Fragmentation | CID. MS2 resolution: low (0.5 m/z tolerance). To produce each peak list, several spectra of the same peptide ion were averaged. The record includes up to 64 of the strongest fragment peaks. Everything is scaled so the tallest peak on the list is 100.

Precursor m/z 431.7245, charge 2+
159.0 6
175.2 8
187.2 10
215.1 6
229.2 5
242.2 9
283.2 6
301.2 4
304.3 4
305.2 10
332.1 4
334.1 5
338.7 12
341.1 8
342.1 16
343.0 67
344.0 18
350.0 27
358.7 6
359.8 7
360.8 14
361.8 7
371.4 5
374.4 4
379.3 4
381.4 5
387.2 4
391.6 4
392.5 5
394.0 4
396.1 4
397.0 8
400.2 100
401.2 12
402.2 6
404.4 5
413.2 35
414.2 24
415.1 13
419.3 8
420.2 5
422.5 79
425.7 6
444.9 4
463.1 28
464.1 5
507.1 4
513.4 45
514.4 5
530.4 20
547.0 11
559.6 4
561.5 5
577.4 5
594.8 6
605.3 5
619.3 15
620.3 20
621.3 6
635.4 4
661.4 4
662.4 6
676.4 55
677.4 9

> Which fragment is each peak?
a2 at 159.0, y1 at 175.2, b2 at 187.2, b3-H2O at 332.1, y5^2 at 338.7, b3 at 350.0, y3 at 400.2, y3 13C at 401.2, p-H2O^2 at 422.5, b4 at 463.1, b4 13C at 464.1, y4 at 513.4, y4 13C at 514.4, y5 at 676.4, y5 13C at 677.4

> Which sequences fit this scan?
1. DAYLPQR | very likely, 95%

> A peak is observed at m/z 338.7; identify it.
Ion: y5^2. m/z: 338.7. Corresponds to the last 5 residues (YLPQR), charge 2+.

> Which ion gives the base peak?
Identity of m/z 400.2: y3 - the last 3 residues (PQR), charge 1+.